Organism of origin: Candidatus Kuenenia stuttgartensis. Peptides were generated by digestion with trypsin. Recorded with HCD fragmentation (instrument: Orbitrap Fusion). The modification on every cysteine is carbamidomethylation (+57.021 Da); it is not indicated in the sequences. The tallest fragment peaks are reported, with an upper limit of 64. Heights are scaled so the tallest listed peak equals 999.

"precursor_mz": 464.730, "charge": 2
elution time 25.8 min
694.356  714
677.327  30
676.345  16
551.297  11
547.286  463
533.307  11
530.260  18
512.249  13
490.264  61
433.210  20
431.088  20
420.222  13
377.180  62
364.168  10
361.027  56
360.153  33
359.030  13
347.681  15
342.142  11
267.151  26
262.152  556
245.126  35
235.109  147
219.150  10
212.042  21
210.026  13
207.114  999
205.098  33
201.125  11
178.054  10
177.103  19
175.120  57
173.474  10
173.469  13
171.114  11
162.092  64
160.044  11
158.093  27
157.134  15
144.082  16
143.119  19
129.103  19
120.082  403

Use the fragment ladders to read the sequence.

The precursor's neutral mass is 927.445 Da, given m/z 464.730 and charge 2+.

Take water plus a proton (19.018) as the start and read the y series from the C-terminus:
y1 175.120: +156.102 = R
y2 262.152: +87.032 = S
y3 377.180: +115.028 = D
y4 490.264: +113.084 = L/I
y5 547.286: +57.022 = G
y6 694.356: +147.070 = F
MH+ - last y ion: 234.10 = a gap that fits A + Y, or F + S, or H + P (order open)

The steps fix (234.10 Da)FGLDSR, where a mass stands for residues that they leave open. Mass does not tell L from I, so L stands for either.

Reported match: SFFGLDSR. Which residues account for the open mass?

- SF: calculated 234.100, observed 234.10
The peptide's calculated mass is 927.445 Da.

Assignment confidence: 99%
Ion assignments: {"y1": 175.12, "y2": 262.15, "y3": 377.18, "y4": 490.26, "y5": 547.29, "y6": 694.36, "y6²⁺": 347.68, "b2": 235.11, "y1-NH3": 158.09, "y2-NH3": 245.13, "y3-NH3": 360.15, "y5-NH3": 530.26, "y6-H2O": 676.35, "y6-NH3": 677.33, "b3-H2O": 364.17, "a2": 207.11, "internal GL-CO": 143.12, "internal GL": 171.11, "internal FG-CO": 177.10, "internal FG": 205.10, "internal FGLD": 433.21, "imm F": 120.08}